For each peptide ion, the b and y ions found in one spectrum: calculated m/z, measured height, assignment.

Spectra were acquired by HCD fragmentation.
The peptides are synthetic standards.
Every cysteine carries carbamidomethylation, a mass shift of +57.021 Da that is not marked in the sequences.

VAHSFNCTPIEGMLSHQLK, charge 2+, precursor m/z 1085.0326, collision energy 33
<peaks>
147.113 / 6 y1+
171.113 / 4 b2+
260.197 / 5 y2+
308.172 / 100 b3+
388.255 / 18 y3+
395.204 / 46 b4+
525.314 / 29 y4+
542.272 / 13 b5+
612.346 / 30 y5+
656.315 / 25 b6+
725.430 / 21 y6+
814.400 / 6 y14++
816.346 / 18 b7+
913.492 / 35 y8+
917.393 / 23 b8+
955.438 / 7 b17++
999.980 / 32 y17++
1127.530 / 7 b10+
1155.619 / 6 y10+
1252.672 / 89 y11+
1256.573 / 11 b11+
1353.719 / 19 y12+
1444.635 / 9 b13+
1513.750 / 14 y13+
1627.793 / 34 y14+
1774.861 / 12 y15+
1861.894 / 27 y16+
</peaks>

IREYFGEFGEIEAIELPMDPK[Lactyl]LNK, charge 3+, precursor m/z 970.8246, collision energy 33
<peaks>
147.113 / 16 y1+
261.156 / 4 y2+
270.192 / 1 b2+
374.240 / 5 y3+
399.235 / 2 b3+
448.219 / 1 b7++
507.768 / 7 y8++
521.753 / 1 b8++
550.264 / 2 b9++
562.298 / 2 b4+
564.310 / 5 y9++
574.356 / 3 y4+
614.785 / 7 b10++
671.327 / 4 b11++
671.409 / 47 y5+
709.367 / 5 b5+
735.849 / 4 b12++
766.388 / 2 b6+
771.367 / 2 b13++
786.436 / 7 y6+
895.431 / 13 b7+
917.476 / 3 y7+
997.499 / 3 b17++
1014.529 / 45 y8+
1042.499 / 7 b8+
1099.521 / 5 b9+
1101.554 / 1 y19++
1120.533 / 1 b19++
1127.613 / 100 y9+
1228.563 / 30 b10+
1256.656 / 5 y10+
1341.647 / 5 b11+
1369.740 / 2 y11+
1470.690 / 14 b12+
1541.727 / 9 b13+
1654.811 / 1 b14+
1783.854 / 3 b15+
1896.938 / 1 b16+
</peaks>

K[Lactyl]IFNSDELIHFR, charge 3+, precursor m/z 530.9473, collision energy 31
<peaks>
175.119 / 31 y1+
230.127 / 17 y3++
286.669 / 10 y4++
288.163 / 7 b4++
314.207 / 29 b2+
322.187 / 31 y2+
331.679 / 1 b5++
407.732 / 9 y6++
459.246 / 100 y3+
465.246 / 11 y7++
508.762 / 12 y8++
565.783 / 7 y9++
572.330 / 77 y4+
639.317 / 62 y10++
662.351 / 12 b5+
685.414 / 29 y5+
695.859 / 6 y11++
777.378 / 15 b6+
814.457 / 35 y6+
906.420 / 5 b7+
929.484 / 12 y7+
1016.516 / 33 y8+
1130.559 / 18 y9+
</peaks>